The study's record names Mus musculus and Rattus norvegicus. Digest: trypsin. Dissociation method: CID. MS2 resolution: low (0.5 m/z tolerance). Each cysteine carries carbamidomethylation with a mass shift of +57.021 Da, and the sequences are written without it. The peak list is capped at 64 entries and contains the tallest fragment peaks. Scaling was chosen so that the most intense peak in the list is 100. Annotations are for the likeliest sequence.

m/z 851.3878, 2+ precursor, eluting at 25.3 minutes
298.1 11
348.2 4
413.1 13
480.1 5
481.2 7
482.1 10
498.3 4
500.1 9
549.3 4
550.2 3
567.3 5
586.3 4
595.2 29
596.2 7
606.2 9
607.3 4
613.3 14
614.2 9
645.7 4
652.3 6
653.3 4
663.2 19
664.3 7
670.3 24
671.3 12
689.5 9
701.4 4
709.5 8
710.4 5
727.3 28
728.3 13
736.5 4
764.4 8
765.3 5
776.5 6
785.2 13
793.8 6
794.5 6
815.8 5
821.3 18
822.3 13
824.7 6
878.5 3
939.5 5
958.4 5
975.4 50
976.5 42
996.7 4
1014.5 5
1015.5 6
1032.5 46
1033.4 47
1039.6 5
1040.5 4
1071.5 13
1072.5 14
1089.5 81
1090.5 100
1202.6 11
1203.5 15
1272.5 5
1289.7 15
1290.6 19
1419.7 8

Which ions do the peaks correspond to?
348.2: y4 | 549.3: y7 +GGS | 606.2: y8 +G | 663.2: y9 +G | 764.4: y10 +T | 821.3: y11 +G | 878.5: y12 +G | 975.4: y13 +P | 1032.5: y14 +G | 1089.5: y15 +G | 1202.6: y16 +I | 1289.7: y17 +S | 793.8: y20^2 +PAE | 413.1: b4 | 500.1: b5 +S | 613.3: b6 +I | 670.3: b7 +G | 727.3: b8 +G | 958.4: y13-NH3 | 1014.5: y14-H2O | 1015.5: y14-NH3 | 1071.5: y15-H2O | 1072.5: y15-NH3 | 1272.5: y17-NH3 | 482.1: b5-H2O | 595.2: b6-H2O | 652.3: b7-H2O | 607.3: y8 iso1 | 664.3: y9 iso1 | 671.3: b7 iso1 | 728.3: b8 iso1 | 765.3: y10 iso1

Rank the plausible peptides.
DPAESIGGPGGTGGGGSGGSK
Estimated confidence: 0.99
Other contenders: n/a

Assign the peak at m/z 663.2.
Ion: y9. m/z: 663.2. Corresponds to the last 9 residues (GGGGSGGSK), charge 1+.

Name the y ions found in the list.
y4, y7, y8, y9, y10, y11, y12, y13, y14, y15, y16, y17 and y20.

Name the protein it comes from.
Gap junction delta-2 protein (Gjd2, O54851, Mus musculus), residues 119 to 139 (not unique: other genes encoding it, 2).